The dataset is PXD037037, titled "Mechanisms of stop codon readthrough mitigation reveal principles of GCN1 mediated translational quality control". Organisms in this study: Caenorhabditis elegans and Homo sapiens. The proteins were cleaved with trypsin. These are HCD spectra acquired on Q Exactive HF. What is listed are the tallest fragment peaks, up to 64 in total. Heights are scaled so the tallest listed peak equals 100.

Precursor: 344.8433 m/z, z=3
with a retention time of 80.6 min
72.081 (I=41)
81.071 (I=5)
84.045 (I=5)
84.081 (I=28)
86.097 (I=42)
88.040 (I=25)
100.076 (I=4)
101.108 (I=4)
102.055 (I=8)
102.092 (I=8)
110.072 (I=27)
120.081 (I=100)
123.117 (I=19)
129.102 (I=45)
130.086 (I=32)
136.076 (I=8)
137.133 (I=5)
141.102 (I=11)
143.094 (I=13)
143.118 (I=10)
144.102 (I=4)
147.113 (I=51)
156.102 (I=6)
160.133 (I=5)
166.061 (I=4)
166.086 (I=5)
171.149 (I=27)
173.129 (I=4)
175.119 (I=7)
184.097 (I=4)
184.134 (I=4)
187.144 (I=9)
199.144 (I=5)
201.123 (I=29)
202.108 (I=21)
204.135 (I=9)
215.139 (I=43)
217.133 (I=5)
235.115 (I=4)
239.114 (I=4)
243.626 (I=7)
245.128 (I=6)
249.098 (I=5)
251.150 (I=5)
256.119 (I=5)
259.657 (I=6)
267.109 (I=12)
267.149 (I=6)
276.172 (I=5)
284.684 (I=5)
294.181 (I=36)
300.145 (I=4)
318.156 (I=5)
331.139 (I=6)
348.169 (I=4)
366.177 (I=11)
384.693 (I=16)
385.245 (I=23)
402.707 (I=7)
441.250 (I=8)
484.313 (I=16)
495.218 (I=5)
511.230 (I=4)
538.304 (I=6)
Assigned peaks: 147.11 (y1), 294.18 (y2), 441.25 (y3), 538.30 (y4), 402.71 (y6^2), 366.18 (b3), 495.22 (b4), 129.10 (y1-H2O), 130.09 (y1-NH3), 276.17 (y2-H2O), 348.17 (b3-H2O), 88.04 (a1), 201.12 (a2), 217.13 (int(PF-CO)), 239.11 (int(HE-CO)), 245.13 (int(PF)), 249.10 (int(HE-H2O)), 251.15 (int(IH)), 267.11 (int(HE)), 511.23 (int(HEPF)), 84.05 (E-H2O immonium), 84.08 (K-NH3 immonium), 86.10 (L/I immonium), 101.11 (K immonium), 102.06 (E immonium), 110.07 (H immonium), 120.08 (F immonium)
Best match: DIHEPFFK - 99%
Modifications: none
Chemical formula: C50H69N11O13
Bonds covered: 6 of 7
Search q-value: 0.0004
Source protein: Inositol 1,4,5-trisphosphate receptor itr-1 (itr-1, Q9Y0A1)
Location: 1962-1969
Precursor neutral mass: 1031.508 Da